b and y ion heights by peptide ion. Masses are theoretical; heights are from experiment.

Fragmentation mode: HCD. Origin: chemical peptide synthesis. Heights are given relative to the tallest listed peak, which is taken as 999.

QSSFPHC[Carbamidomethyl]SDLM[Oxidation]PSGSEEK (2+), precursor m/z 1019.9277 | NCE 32
147.113 200 y1
216.098 140 b2
276.155 270 y2
303.130 118 b3
492.230 110 y4
549.251 223 y5
636.284 120 y6
684.310 67 b6
733.336 999 y7
746.806 196 y13^2
795.332 457 y14^2
844.341 82 b7
880.372 99 y8
1355.545 125 y12
1492.604 87 y13
1589.657 174 y14

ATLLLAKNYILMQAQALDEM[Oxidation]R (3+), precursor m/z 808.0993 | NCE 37
173.092 146 b2
175.119 550 y1
286.176 852 b3
322.154 285 y2
399.260 999 b4
451.197 460 y3
512.344 653 b5
566.224 482 y4
583.381 249 b6
679.308 631 y5
750.345 685 y6
878.404 406 y7
949.441 437 y8
988.583 110 b9
1077.499 185 y9
1101.667 403 b10
1208.540 171 y10
1214.751 178 b11

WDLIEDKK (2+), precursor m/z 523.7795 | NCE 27
147.113 550 y1
275.208 480 y2
302.114 684 b2
373.226 535 y6^2
390.235 136 y3
415.198 402 b3
519.277 405 y4
632.361 478 y5
745.445 999 y6
860.472 629 y7

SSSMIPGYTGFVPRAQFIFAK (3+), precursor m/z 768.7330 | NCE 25
147.113 15 y1
175.071 9 b2
183.113 12 y3^2
218.150 13 y2
262.103 8 b3
365.218 16 y3
393.144 39 b4
506.228 82 b5
539.314 6 y9^2
588.848 8 y10^2
690.893 12 y12^2
740.866 7 b14^2
741.417 36 y13^2
822.948 16 y14^2
851.459 52 y15^2
899.986 999 y16^2
1077.620 13 y9